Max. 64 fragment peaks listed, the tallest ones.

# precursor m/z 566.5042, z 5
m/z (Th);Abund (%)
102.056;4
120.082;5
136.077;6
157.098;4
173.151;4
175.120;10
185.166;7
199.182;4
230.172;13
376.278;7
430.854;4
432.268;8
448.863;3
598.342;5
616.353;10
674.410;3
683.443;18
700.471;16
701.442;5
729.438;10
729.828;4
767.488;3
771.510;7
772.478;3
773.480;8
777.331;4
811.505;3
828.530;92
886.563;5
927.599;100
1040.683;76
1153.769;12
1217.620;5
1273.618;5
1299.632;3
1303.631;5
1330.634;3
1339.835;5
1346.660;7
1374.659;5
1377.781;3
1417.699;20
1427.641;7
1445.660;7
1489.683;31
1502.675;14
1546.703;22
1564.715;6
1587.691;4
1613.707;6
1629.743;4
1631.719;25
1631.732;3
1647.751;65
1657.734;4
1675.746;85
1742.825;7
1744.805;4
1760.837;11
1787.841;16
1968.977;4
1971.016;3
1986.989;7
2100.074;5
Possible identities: {"[+229.1629]-TTPSIIAYMEDGEILVGAPAK[+229.1629]R and a calcium ion in place of two protons (+37.947 Da), position not fixed by the fragments": 0.90}
Ion assignments: y1 (175.120) | y4 (700.471) | y5 (771.510) | y6 (828.530) | y7 (927.599) | y8 (1040.683) | y9 (1153.769) | y11 (1339.835) | y16 (1986.989) | y17 (2100.074) | b2 (432.268) | b4 (616.353) | b5 (729.438) | b10 (1374.659) | b11 (1489.683) | b12 (1546.703) | b13 (1675.746) | y4-NH3 (683.443) | y6-NH3 (811.505) | y16-H2O (1968.977) | b4-H2O (598.342) | b13-H2O (1657.734) | a5 (701.442) | a10 (1346.660) | a13 (1647.751) | internal-VG (157.098) | immonium E (102.056) | immonium Y (136.077) | cleaved tag (230.172)

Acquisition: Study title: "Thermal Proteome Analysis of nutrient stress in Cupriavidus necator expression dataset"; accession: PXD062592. The sample comes from Cupriavidus necator H16. Experimental condition: strain: H16; material: cells. Protein digestion was performed with trypsin. Acquired on Q Exactive. Fragments with a clear isotope pattern were recalculated as singly charged ions.